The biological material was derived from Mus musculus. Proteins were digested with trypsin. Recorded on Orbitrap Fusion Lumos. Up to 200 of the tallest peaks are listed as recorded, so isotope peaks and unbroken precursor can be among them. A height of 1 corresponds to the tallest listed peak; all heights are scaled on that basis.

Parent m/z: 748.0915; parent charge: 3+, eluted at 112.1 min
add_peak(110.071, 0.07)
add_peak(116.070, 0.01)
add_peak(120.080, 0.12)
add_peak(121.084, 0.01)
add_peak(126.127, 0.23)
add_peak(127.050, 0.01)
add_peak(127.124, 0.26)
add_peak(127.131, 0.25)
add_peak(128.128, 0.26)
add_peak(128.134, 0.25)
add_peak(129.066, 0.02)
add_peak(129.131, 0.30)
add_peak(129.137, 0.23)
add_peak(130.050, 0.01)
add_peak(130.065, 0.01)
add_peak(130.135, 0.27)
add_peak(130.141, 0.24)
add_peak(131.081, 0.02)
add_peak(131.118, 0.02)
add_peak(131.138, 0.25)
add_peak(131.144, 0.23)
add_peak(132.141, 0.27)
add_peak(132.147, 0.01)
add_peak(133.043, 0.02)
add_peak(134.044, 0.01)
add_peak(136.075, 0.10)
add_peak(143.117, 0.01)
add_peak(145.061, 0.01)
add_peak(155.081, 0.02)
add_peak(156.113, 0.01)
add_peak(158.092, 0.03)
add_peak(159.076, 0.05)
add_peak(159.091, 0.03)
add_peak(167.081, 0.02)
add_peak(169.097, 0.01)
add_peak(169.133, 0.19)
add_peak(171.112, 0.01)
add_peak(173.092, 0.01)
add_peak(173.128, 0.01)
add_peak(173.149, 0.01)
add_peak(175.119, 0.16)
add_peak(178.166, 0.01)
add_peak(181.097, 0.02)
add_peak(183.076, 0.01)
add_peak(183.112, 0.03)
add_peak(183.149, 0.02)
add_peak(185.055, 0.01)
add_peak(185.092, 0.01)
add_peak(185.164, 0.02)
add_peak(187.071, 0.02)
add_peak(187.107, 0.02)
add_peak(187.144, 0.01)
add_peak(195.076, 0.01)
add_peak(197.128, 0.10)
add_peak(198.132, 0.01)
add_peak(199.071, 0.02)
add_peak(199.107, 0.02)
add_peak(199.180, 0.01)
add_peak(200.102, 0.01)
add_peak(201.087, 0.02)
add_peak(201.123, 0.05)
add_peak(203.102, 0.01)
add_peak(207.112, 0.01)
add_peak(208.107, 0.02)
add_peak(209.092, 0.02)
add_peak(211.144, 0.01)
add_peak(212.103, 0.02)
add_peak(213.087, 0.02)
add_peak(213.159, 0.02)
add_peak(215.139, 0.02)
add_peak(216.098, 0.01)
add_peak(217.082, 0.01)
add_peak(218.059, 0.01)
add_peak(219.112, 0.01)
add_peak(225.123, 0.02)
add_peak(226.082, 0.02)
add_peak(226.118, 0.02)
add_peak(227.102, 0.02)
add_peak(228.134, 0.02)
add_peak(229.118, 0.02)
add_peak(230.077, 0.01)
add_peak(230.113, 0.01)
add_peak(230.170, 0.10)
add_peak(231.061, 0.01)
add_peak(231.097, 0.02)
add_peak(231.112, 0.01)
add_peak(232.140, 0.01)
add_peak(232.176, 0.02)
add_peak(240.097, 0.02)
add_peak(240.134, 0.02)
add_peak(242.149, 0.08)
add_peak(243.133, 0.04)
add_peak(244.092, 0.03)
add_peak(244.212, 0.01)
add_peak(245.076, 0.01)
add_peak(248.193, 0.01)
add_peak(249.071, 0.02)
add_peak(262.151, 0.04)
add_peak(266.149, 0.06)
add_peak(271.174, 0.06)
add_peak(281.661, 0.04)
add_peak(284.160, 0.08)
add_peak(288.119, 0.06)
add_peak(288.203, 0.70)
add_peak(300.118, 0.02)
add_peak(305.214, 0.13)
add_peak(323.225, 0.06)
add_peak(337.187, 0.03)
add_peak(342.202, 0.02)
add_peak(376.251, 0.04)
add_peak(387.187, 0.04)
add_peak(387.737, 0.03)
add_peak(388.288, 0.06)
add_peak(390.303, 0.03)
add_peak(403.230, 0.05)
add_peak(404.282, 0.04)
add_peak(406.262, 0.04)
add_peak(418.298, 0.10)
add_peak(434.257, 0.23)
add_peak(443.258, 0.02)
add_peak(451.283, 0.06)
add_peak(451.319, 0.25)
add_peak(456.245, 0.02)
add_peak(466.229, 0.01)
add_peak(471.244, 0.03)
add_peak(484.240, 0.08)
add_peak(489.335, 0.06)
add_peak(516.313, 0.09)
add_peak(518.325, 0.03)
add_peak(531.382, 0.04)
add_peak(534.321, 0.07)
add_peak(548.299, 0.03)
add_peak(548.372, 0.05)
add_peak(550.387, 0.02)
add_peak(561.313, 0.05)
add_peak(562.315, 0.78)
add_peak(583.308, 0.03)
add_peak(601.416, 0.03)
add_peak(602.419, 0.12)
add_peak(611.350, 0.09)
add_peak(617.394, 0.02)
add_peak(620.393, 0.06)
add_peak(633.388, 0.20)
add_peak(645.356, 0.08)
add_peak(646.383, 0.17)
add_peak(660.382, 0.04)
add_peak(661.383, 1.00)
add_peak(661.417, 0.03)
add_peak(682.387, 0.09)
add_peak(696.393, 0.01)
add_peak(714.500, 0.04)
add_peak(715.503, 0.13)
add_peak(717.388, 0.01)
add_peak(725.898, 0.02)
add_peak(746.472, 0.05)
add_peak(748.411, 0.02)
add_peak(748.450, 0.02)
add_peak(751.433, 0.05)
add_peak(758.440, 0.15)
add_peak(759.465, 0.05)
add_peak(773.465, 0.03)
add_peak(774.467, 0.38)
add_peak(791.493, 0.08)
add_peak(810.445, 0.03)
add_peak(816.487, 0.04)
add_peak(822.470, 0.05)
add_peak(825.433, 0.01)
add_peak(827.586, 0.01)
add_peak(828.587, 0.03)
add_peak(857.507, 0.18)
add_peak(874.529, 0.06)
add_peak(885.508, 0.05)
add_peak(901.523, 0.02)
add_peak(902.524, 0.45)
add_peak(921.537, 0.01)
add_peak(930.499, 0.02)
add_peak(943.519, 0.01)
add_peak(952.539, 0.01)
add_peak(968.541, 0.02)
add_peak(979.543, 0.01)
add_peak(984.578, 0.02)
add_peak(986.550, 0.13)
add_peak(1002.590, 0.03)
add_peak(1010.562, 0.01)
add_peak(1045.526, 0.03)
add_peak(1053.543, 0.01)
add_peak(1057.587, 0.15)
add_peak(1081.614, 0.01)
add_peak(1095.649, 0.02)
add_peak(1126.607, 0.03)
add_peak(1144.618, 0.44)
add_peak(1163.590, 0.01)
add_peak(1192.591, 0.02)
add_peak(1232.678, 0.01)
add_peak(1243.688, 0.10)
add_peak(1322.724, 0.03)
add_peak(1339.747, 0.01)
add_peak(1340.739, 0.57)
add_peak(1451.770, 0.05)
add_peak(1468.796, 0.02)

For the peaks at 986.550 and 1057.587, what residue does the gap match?
The residue mass of alanine (A) is 71.037, which matches the gap of 71.037.

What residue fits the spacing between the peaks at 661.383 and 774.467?
Peak-to-peak difference 113.084; matches leucine or isoleucine (L/I), residue mass 113.084.

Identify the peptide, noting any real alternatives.
(+304.21)-EQVLQPVSAEVLELDIR (99%)

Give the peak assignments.
126.127 = reporter, 127.124 = reporter, 127.131 = reporter, 128.128 = reporter, 128.134 = reporter, 129.131 = reporter, 129.137 = reporter, 130.135 = reporter, 130.141 = reporter, 131.081 = internal SA-CO, 131.138 = reporter, 131.144 = reporter, 132.141 = reporter, 132.147 = reporter, 158.092 = y1-NH3, 159.076 = internal SA, 169.097 = internal VS-H2O, 169.133 = internal PV-CO, 173.092 = internal AE-CO, 175.119 = y1, 183.076 = internal AE-H2O, 185.164 = internal VL-CO, 187.107 = internal VS, 197.128 = internal PV, 198.132 = internal PV+i, 201.087 = internal AE, 201.123 = internal EV-CO, 213.159 = internal VL, 215.139 = internal LE-CO, 225.123 = internal LE-H2O, 226.118 = internal QP, 228.134 = internal QV, 229.118 = internal EV, 242.149 = internal LQ, 243.133 = internal LE, 266.149 = internal PVS-H2O, 271.174 = y2-NH3, 284.160 = internal PVS, 288.119 = internal SAE, 288.203 = y2, 305.214 = tag ion, 342.202 = internal EVL, 387.187 = internal VSAE, 403.230 = y3, 406.262 = a1, 434.257 = b1, 471.244 = internal EVLE, 484.240 = internal PVSAE, 516.313 = y4, 534.321 = a2, 562.315 = b2, 583.308 = internal PVSAEV, 633.388 = a3, 645.356 = y5, 661.383 = b3, 725.898 = y13-H2O^2, 746.472 = a4, 758.440 = y6, 774.467 = b4, 857.507 = y7, 874.529 = a5, 902.524 = b5, 968.541 = y8-H2O, 986.550 = y8, 1057.587 = y9, 1081.614 = b7-NH3, 1126.607 = y10-H2O, 1144.618 = y10, 1243.688 = y11, 1322.724 = y12-H2O, 1340.739 = y12, 1451.770 = y13-NH3, 1468.796 = y13

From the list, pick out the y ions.
y1, y2, y3, y4, y5, y6, y7, y8, y9, y10, y11, y12 and y13.

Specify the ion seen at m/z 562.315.
The ion b2 gives the peak at m/z 562.315; it corresponds to the first 2 residues (EQ), charge 1+.